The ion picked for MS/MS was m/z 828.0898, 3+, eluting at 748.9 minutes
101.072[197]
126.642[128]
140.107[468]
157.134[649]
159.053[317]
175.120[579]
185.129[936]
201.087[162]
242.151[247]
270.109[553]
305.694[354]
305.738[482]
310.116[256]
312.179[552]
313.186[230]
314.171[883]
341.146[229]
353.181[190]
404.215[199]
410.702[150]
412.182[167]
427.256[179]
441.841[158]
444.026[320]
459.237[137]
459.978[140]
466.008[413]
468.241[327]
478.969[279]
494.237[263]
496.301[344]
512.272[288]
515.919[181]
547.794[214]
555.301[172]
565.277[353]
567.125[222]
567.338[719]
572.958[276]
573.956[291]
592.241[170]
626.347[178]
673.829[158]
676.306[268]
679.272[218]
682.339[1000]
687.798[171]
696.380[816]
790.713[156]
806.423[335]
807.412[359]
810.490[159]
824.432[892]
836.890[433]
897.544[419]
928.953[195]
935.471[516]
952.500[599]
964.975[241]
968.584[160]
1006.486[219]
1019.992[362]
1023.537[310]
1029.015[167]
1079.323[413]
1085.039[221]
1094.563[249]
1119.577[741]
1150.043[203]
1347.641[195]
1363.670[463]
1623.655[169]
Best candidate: LAELQAK(+56.03)HGDPGDAAQQEAK(+56.03)HR
Match confidence: 0.90
Elemental formula: C105H168N34O36
Monoisotopic mass: 2481.2360 Da
Backbone bonds with an ion: 15 of 21
Source protein: Programmed cell death protein 5 (PDCD5, O14737)
Protein positions: 14-35
Organism: Homo sapiens
Precursor neutral mass: 2481.248 Da
Fragment ions: {"imm. Q": 101.072, "a2": 157.134, "y1": 175.120, "b2": 185.129, "int. AE": 201.087, "int. LQ": 242.151, "int. GDP": 270.109, "int. HGD": 310.116, "y2": 312.179, "int. LQA": 313.186, "b3": 314.171, "int. PGDA": 341.146, "y6-NH3++": 404.215, "int. PGDAA": 412.182, "b4": 427.256, "y7-NH3++": 468.241, "int. K(+56.03)HGD": 494.237, "y3": 496.301, "y8++": 512.272, "y9++": 547.794, "y4": 567.338, "b6": 626.347, "y12-NH3++": 673.829, "y12++": 682.339, "y5": 696.380, "y6-H2O": 806.423, "y6-NH3": 807.412, "y6": 824.432, "y15++": 836.890, "y16++": 928.953, "y7-NH3": 935.471, "y7": 952.500, "y18-NH3++": 1019.992, "y8": 1023.537, "y19++": 1085.039, "y9": 1094.563, "b10": 1119.577, "y12": 1363.670}

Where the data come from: Sample organism: Homo sapiens. FFPE sections laser-microdissected; histones enriched, spiked with heavy super-SILAC histone standard, SDS-PAGE, propionylation, in-gel trypsin digestion, phenyl isocyanate derivatisation; nano-RP C18 50-min gradient on Q Exactive HF, DDA top10 HCD. Sample conditions: extract: histone enrichment, propionylation and phenyl isocyanate derivatisation. Enzyme used for proteolysis: trypsin. The peptides were measured on Q Exactive HF.